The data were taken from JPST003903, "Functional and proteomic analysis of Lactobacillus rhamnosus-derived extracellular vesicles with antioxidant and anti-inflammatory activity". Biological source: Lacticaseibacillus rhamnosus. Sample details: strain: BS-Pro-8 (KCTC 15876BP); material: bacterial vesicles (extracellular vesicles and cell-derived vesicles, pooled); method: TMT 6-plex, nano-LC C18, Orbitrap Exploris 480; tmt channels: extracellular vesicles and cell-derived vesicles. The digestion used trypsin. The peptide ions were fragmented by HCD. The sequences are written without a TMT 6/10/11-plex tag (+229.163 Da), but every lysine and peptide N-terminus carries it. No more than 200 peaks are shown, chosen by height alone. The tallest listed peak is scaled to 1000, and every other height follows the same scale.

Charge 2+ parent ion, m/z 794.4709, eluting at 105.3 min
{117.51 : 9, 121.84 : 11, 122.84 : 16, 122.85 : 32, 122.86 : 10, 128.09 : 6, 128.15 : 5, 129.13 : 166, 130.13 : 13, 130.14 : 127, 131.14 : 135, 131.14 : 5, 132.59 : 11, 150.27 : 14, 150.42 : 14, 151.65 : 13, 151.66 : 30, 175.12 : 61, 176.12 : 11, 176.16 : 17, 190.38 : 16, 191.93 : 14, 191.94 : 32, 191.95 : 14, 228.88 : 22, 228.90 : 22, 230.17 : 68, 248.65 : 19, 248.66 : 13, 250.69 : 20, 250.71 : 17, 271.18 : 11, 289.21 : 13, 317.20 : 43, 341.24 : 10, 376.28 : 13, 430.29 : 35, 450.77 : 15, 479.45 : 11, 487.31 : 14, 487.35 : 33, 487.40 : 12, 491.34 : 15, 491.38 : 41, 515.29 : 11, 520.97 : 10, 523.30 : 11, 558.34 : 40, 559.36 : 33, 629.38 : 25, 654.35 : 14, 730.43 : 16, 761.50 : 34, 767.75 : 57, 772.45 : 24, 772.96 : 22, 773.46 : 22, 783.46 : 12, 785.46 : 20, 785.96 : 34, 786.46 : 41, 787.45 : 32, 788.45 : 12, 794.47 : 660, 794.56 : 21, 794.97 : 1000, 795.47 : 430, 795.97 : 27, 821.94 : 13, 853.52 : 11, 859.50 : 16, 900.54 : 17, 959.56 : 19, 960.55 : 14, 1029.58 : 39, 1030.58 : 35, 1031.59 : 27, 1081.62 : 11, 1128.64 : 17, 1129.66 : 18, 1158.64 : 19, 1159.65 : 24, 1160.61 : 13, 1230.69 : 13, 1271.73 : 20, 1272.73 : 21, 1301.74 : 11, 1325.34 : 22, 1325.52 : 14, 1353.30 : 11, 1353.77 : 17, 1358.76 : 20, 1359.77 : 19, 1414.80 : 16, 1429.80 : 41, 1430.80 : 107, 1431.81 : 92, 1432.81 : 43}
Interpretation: SLQATGLEVTAIR
Match confidence: firm
Chemical formula: C66[13C]4H123N18[15N]O22; Error: +4.9 ppm; Matched intensity: 72%; Cleavages seen: 10 of 12; Order not shown by the fragments: T10-I12
Peak annotations:
mz,ion
175.12,y1 +R
559.36,y5
959.56,y9
1158.64,y11 +QA
1271.73,y12 +L
317.20,b1 +S
430.29,b2 +L
558.34,b3 +Q
629.38,b4 +A
730.43,b5 +T
787.45,b6 +G
900.54,b7 +L
1029.58,b8 +E
1128.64,b9 +V
271.18,y2-NH3
289.21,a1
785.46,p-H2O^2+
785.96,p-NH3^2+
794.47,p^2+
230.17,cleaved tag
129.13,reporter ion
130.13,reporter ion
130.14,reporter ion
131.14,reporter ion
131.14,reporter ion
176.12,y1 M+1
786.46,p-NH3^2+ M+1
788.45,b6 M+1
794.97,p^2+ M+1
795.47,p^2+ M+2
795.97,p^2+ M+3
1030.58,b8 M+1
1031.59,b8 M+2
1129.66,b9 M+1
1159.65,y11 M+1
1272.73,y12 M+1